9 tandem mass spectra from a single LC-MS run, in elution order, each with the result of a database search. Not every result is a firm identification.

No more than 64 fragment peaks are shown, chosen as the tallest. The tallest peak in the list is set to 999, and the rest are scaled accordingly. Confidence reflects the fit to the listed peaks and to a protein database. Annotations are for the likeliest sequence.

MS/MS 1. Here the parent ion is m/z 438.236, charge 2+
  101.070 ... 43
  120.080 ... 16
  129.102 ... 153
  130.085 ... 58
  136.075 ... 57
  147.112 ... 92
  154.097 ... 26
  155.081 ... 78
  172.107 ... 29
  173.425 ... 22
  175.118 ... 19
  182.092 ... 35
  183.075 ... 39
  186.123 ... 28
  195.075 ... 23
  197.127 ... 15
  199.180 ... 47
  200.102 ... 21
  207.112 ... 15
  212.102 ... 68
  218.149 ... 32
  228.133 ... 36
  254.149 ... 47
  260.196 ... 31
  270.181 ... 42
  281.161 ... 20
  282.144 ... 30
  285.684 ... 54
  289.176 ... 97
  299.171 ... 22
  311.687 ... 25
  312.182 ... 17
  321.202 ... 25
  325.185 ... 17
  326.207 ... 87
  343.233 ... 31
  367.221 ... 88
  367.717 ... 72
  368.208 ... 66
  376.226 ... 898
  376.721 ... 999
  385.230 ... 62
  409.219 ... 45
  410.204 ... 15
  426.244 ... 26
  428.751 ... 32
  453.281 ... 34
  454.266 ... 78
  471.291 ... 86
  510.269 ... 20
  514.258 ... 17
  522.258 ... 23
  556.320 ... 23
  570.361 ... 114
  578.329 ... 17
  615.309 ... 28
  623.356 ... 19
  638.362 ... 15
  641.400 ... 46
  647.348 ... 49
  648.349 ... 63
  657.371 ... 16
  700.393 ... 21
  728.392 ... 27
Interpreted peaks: -
Peptide call: unassigned

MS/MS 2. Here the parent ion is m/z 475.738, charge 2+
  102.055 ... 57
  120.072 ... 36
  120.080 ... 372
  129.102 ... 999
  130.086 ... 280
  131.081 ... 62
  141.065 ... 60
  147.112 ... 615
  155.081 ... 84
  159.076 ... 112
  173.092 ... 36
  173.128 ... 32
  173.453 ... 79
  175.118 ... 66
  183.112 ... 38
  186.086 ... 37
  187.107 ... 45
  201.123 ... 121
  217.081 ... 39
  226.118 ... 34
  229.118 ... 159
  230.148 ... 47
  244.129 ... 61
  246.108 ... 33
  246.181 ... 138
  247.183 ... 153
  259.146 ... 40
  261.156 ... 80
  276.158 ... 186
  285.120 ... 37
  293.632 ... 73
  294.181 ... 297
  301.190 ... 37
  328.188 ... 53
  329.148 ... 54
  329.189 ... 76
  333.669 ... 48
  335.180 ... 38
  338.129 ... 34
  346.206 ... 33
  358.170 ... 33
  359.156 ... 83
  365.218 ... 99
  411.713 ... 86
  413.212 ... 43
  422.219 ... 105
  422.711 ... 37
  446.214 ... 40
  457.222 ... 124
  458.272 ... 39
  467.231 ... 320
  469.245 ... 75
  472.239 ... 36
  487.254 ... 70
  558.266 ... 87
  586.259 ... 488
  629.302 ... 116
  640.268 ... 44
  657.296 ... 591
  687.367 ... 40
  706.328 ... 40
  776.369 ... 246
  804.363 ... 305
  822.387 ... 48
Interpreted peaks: y1 +K (147.112) | y2 +F (294.181) | y3 +A (365.218) | b5 (586.259) | b5^2+ (293.632) | b6 +A (657.296) | b6^2+ (329.148) | b7 +F (804.363) | y1-H2O (129.102) | y1-NH3 (130.086) | b5-NH3^2+ (285.120) | b6-NH3 (640.268) | a5 (558.266) | a6 (629.302) | a7 (776.369) | precursor-NH3^2+ (467.231) | int. AN (186.086) | imm(E) (102.055) | imm(F) (120.080)
Peptide call: RDANEAFK
Confidence: tentative

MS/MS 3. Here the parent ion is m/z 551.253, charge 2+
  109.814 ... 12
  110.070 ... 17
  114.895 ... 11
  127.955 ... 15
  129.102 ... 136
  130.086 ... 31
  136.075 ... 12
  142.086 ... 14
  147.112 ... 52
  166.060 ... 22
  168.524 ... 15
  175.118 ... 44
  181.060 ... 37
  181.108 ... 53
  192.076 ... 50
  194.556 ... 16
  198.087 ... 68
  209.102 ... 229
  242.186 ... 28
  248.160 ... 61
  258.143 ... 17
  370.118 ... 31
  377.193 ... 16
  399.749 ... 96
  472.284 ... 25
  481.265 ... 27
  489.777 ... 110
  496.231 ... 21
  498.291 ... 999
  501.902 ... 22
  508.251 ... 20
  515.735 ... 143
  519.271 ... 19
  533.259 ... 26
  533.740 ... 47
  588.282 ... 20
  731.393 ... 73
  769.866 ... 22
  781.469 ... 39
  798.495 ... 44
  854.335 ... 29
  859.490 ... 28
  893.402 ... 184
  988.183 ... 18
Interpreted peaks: -
Peptide call: unknown

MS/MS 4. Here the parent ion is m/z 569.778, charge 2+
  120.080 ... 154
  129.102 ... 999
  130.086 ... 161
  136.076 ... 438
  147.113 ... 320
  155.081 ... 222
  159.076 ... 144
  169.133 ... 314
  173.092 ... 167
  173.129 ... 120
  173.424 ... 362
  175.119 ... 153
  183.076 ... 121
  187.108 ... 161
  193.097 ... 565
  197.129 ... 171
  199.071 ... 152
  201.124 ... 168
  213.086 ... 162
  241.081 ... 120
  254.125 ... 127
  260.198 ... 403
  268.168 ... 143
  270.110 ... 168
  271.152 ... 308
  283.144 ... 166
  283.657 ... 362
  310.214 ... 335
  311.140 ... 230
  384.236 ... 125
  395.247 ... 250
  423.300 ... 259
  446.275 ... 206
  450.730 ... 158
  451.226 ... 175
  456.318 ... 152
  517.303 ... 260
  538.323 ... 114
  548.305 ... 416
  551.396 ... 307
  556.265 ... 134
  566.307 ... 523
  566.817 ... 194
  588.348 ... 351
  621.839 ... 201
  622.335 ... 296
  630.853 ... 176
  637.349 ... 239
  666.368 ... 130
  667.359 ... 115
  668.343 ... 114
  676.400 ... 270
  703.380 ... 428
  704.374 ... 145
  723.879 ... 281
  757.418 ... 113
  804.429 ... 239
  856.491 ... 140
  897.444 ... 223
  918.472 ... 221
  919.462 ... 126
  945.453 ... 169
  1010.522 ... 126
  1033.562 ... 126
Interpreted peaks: y1 +R (175.119) | y4 +GLT (446.275) | y5 +A (517.303) | y6 +A (588.348) | y7 +D (703.380) | y8 +T (804.429) | y9 +N (918.472) | y9-H2O^2+ (450.730) | y9-NH3^2+ (451.226) | a2 (193.097) | imm(Y) (136.076)
Peptide call: GYNTDAAGLTR
Confidence: confident
Calculated mass: 1137.5415 Da

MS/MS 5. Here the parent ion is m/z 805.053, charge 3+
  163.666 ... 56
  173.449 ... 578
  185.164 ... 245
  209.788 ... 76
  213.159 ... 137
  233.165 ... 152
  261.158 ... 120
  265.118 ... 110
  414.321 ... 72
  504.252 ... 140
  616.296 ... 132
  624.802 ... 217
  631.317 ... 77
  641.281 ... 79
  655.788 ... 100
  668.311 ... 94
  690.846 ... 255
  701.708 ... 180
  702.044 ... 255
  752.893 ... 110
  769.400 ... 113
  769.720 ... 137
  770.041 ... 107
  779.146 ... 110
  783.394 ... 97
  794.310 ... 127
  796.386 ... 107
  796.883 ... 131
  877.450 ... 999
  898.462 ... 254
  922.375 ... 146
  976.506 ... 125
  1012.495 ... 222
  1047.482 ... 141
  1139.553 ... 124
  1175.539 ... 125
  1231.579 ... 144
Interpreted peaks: -
Peptide call: none found

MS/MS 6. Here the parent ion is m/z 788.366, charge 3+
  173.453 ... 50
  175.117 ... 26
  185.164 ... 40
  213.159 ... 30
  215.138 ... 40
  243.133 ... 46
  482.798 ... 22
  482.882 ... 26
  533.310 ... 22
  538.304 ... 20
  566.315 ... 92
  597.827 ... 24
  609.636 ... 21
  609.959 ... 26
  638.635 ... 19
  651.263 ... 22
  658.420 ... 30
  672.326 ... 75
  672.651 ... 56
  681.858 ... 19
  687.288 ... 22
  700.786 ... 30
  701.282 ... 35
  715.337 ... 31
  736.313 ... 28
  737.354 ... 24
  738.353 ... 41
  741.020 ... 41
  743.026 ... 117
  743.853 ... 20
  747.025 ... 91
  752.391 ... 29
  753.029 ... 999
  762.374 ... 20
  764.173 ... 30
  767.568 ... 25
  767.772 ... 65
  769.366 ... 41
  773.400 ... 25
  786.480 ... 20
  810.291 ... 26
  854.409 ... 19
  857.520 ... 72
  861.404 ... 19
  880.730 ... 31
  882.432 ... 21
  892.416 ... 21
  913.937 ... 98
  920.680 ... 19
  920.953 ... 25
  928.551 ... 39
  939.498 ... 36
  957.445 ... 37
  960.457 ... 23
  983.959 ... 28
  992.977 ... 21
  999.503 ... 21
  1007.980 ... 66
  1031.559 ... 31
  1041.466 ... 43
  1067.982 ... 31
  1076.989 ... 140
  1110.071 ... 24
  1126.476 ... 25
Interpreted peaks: -
Peptide call: no confident match

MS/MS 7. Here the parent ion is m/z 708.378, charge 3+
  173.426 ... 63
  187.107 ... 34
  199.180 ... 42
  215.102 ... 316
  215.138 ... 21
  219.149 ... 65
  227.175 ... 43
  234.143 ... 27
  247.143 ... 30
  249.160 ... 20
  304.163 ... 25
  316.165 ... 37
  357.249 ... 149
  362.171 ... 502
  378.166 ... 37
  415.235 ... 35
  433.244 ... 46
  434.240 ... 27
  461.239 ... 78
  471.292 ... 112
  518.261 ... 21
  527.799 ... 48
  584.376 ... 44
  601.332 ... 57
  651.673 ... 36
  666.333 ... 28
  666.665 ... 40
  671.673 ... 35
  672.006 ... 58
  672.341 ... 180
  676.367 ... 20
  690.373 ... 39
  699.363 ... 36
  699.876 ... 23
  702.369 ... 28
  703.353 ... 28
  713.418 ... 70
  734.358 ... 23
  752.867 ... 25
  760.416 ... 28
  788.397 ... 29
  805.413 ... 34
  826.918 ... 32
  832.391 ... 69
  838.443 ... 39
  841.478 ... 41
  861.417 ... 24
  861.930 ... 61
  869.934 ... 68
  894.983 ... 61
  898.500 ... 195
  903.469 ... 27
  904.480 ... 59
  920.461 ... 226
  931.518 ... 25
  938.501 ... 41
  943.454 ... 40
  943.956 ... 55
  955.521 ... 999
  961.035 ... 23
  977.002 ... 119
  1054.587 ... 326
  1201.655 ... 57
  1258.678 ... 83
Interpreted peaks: -
Peptide call: not identified

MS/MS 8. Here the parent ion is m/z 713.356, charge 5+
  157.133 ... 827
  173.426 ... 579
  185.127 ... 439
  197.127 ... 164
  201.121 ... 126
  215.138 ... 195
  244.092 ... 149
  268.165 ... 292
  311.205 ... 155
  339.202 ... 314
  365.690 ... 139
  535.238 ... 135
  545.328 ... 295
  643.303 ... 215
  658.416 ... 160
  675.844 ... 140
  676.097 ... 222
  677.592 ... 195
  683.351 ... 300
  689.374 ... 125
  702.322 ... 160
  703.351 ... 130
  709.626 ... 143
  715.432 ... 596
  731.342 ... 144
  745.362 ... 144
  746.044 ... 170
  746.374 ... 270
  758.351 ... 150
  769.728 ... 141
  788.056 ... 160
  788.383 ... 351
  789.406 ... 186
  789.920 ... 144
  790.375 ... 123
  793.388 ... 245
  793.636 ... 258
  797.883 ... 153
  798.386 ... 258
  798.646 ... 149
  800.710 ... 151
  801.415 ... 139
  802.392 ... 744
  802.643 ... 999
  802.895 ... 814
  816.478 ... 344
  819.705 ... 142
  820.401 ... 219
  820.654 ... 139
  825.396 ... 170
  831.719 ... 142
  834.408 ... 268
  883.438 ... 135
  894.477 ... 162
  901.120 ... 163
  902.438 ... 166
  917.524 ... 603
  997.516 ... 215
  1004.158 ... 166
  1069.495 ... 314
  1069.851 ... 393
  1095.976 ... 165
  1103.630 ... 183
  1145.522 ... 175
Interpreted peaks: y5 (545.328) | y6 +L (658.416) | y7 +G (715.432) | y8 +T (816.478) | y9 +T (917.524) | y11 +SV (1103.630) | y26^3+ (1004.158) | b2 +AL (185.127) | b3-H2O (268.165) | b4-H2O (339.202) | a2 (157.133)
Peptide call: ALTAPVEDEEQHERFDYKETASVTTGLGDLLK
Confidence: fairly confident
Calculated mass: 3561.7475 Da

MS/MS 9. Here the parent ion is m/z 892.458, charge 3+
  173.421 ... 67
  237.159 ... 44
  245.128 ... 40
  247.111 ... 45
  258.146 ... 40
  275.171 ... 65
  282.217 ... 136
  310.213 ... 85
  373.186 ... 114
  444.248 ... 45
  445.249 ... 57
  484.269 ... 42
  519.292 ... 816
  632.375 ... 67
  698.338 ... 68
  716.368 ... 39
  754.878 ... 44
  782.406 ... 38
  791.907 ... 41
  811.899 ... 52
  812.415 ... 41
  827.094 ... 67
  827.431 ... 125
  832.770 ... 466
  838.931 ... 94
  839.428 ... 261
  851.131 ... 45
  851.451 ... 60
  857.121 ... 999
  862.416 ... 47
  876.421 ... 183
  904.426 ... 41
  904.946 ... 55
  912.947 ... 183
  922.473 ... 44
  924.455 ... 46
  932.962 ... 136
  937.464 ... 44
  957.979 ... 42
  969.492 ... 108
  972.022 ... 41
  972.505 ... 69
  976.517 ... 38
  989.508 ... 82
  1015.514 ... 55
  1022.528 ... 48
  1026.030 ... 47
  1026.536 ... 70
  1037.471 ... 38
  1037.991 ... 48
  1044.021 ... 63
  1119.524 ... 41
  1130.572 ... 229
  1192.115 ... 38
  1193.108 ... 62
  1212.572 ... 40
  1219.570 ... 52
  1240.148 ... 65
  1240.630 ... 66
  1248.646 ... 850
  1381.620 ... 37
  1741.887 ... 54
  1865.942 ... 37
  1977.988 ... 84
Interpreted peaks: -
Peptide call: no peptide assigned

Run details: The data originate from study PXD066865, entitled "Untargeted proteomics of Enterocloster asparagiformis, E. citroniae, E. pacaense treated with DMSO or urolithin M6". Cleaved with trypsin. The instrument was Orbitrap Fusion.